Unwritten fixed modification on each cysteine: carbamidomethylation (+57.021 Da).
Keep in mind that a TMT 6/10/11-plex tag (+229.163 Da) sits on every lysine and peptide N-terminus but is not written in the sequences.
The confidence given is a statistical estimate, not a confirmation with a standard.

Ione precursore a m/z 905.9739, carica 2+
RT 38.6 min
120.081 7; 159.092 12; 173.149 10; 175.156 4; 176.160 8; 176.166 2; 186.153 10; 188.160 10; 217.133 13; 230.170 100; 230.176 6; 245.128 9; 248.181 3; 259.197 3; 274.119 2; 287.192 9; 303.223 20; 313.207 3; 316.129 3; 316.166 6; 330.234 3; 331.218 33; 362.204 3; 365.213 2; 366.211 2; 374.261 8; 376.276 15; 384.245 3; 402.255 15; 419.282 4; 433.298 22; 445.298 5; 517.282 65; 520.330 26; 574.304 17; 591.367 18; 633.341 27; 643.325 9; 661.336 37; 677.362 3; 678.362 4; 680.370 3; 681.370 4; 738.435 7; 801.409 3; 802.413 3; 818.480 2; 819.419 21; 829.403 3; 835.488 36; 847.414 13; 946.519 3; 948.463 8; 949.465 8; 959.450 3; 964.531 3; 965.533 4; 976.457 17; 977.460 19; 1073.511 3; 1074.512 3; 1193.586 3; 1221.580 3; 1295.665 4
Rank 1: TADGSWEPFASGK
Conf.: secure, 99%
Alternatives: none
Elemental formula: C76[13C]8H125N17[15N]2O25; Monoisotopic mass: 1809.9303 Da; Intensity explained: 83%; Bonds covered: 12 of 12; Source protein: Transthyretin (Ttr, P02767); Residues whose order the peaks leave open: none
Identified fragments: immonium F at 120.081 | immonium W at 159.092 | int PF-CO at 217.133 | whole tag at 230.170 | int PF at 245.128 | int SW at 274.119 | a1 at 303.223 | int WE at 316.129 | int PFA at 316.166 | b1 at 331.218 | a2 at 374.261 | y1 at 376.276 | b2-H2O at 384.245 | b2 at 402.255 | y2 at 433.298 | b3 at 517.282 | y3 at 520.330 | b4 at 574.304 | y4 at 591.367 | a5 at 633.341 | b5-H2O at 643.325 | b5 at 661.336 | y5 at 738.435 | a6 at 819.419 | b6-H2O at 829.403 | y6 at 835.488 | b6 at 847.414 | y7-H2O at 946.519 | a7 at 948.463 | a7 iso1 at 949.465 | y7 at 964.531 | b7 at 976.457 | b7 iso1 at 977.460 | b8 at 1073.511 | b8 iso1 at 1074.512

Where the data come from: The sample material stems from Rattus norvegicus. Experimental condition: material: whole brain. Digest: trypsin. Instrument and fragmentation method: Orbitrap Fusion, HCD.